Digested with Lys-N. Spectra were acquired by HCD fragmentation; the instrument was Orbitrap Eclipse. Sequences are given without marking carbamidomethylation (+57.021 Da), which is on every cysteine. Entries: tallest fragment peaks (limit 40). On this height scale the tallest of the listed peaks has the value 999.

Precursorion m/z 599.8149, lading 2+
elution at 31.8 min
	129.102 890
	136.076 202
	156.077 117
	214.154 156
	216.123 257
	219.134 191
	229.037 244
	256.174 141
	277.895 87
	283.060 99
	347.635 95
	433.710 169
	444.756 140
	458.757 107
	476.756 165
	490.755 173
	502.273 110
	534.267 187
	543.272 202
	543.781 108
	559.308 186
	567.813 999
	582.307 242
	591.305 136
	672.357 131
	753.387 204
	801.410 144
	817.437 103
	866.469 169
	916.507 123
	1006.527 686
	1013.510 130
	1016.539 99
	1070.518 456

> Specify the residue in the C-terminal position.
L/I, leucine or isoleucine.

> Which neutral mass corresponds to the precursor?
1197.615 Da, calculated as (m/z − 1.00728) × 2.

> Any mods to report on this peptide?
Yes, report oxidation on M3.

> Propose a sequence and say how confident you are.
KGM(ox)LARGSYSI (0.99)

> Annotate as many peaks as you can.
136.08 immonium Y, 219.13 y2, 490.76 b9(2+), 534.27 b10(2+), 567.81 parent-CH4SO(2+), 591.31 parent-NH3(2+), 753.39 y7, 817.44 b8, 866.47 y8, 1006.53 y10-CH4SO, 1013.51 y9, 1070.52 y10

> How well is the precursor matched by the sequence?
Error -2.0 ppm vs. calculated m/z 599.8161.

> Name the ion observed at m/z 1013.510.
What appears at m/z 1013.510 is y9, namely the last 9 residues (MLARGSYSI), charge 1+.